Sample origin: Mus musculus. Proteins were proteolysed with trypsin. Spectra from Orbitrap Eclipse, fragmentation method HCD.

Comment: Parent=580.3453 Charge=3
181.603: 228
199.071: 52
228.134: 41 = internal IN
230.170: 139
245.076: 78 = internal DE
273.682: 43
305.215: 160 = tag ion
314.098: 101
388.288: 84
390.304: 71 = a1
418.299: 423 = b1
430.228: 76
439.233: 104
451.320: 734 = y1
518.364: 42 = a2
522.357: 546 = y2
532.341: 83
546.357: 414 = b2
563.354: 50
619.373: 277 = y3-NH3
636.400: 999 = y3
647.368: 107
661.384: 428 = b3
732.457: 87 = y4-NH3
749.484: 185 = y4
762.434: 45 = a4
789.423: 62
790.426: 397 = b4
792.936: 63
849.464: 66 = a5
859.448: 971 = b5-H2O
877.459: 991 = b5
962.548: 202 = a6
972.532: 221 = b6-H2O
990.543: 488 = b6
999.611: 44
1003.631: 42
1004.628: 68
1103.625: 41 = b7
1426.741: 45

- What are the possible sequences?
  [TMTpro]-IQDESLINAK[TMTpro] - 99%

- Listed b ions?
  b1, b2, b3, b4, b5, b6 and b7.

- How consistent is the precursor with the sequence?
  Against the calculated m/z of 580.3447, the error is +1.1 ppm.

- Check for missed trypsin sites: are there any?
  The peptide contains none.

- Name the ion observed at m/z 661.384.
  m/z 661.384 corresponds to b3, i.e. the first 3 residues (IQD), charge 1+.